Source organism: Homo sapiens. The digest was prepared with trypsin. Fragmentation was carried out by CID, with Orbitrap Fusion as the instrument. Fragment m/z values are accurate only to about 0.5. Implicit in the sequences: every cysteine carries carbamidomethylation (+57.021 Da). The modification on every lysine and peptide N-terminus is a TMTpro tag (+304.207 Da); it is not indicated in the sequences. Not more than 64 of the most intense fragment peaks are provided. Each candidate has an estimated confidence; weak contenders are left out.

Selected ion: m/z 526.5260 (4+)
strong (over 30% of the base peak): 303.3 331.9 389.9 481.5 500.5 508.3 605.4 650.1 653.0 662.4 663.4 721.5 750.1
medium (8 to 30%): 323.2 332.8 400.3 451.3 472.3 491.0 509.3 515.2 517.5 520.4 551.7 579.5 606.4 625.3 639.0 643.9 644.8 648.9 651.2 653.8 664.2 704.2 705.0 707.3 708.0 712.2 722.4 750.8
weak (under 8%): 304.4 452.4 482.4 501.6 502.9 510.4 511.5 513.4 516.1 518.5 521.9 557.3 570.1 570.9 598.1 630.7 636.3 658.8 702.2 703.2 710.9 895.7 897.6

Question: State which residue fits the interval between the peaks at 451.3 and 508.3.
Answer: It works out to 57.0, which fits glycine (G) (residue mass 57.0).

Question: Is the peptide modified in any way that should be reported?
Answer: No, there is none to report.

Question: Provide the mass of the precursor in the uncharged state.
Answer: 2102.075 Da, from (m/z − 1.00728) × 4.

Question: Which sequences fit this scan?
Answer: RSDDMFTFHGPGK (prob. 99%)

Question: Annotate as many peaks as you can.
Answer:
b10+++: 500.5
b9++: 721.5
y4++: 331.9
b8++: 653.0
b9+++: 481.5
y2: 508.3
y3++: 303.3
b10++: 750.1
y4: 662.4
b4++: 389.9
y3: 605.4
b8-H2O++: 643.9
y5++: 400.3
b7++: 579.5
y3 M+1: 606.4
y2 M+1: 509.3
y1: 451.3
y8++: 598.1